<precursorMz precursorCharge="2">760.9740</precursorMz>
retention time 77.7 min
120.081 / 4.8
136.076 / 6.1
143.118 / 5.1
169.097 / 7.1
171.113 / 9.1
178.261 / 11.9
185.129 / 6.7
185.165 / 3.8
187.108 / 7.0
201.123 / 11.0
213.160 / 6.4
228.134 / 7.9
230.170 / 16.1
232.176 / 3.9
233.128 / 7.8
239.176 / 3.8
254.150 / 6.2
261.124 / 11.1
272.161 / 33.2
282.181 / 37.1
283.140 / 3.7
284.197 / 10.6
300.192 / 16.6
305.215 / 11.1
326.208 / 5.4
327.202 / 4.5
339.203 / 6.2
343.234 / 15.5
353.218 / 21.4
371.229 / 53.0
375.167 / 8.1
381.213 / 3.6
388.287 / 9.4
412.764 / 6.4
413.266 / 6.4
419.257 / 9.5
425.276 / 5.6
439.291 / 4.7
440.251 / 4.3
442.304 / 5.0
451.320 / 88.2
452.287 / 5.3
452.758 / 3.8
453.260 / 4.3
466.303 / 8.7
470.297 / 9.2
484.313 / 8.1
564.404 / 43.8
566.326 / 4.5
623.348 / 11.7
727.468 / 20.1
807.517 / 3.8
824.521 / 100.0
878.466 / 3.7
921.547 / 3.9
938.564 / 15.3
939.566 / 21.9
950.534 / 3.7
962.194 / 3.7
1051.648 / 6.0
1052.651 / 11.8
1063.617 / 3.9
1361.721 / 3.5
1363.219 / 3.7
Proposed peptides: {"VSLAVLNPYIK[+304.2071]": "near certain, 99%"}
Modifications: a TMTpro tag on K11
Formula: C66[13C]7H122N14[15N]2O18
Precursor error: +2.4 ppm
Protein match: ATP synthase peripheral stalk subunit OSCP, mitochondrial (Atp5po, Q9DB20)
Peak identities:
120.081 / 4.8 ?
136.076 / 6.1 Y immonium
143.118 / 5.1 internal AV-CO
169.097 / 7.1 b2-H2O
171.113 / 9.1 internal AV
178.261 / 11.9 ?
185.129 / 6.7 internal LA
185.165 / 3.8 internal VL-CO
187.108 / 7.0 b2
201.123 / 11.0 internal SL
213.160 / 6.4 internal VL
228.134 / 7.9 internal LN
230.170 / 16.1 ?
232.176 / 3.9 ?
233.128 / 7.8 internal PY-CO
239.176 / 3.8 ?
254.150 / 6.2 internal SLA-H2O
261.124 / 11.1 internal PY
272.161 / 33.2 internal SLA
282.181 / 37.1 b3-H2O
283.140 / 3.7 ?
284.197 / 10.6 internal LAV
300.192 / 16.6 b3
305.215 / 11.1 intact tag
326.208 / 5.4 ?
327.202 / 4.5 internal VLN
339.203 / 6.2 ?
343.234 / 15.5 a4
353.218 / 21.4 b4-H2O
371.229 / 53.0 b4
375.167 / 8.1 internal NPY
381.213 / 3.6 ?
388.287 / 9.4 ?
412.764 / 6.4 ?
413.266 / 6.4 ?
419.257 / 9.5 ?
425.276 / 5.6 ?
439.291 / 4.7 ?
440.251 / 4.3 ?
442.304 / 5.0 a5
451.320 / 88.2 y1
452.287 / 5.3 b5-H2O
452.758 / 3.8 ?
453.260 / 4.3 ?
466.303 / 8.7 ?
470.297 / 9.2 b5
484.313 / 8.1 ?
564.404 / 43.8 y2
566.326 / 4.5 ?
623.348 / 11.7 ?
727.468 / 20.1 y3
807.517 / 3.8 ?
824.521 / 100.0 y4
878.466 / 3.7 ?
921.547 / 3.9 ?
938.564 / 15.3 y5
939.566 / 21.9 ?
950.534 / 3.7 ?
962.194 / 3.7 ?
1051.648 / 6.0 y6
1052.651 / 11.8 ?
1063.617 / 3.9 ?
1361.721 / 3.5 ?
1363.219 / 3.7 ?

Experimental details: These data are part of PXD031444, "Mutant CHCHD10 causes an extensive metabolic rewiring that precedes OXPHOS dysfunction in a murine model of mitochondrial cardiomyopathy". Species of origin: Mus musculus. Digestion: trypsin. These are HCD spectra acquired on Orbitrap Fusion Lumos.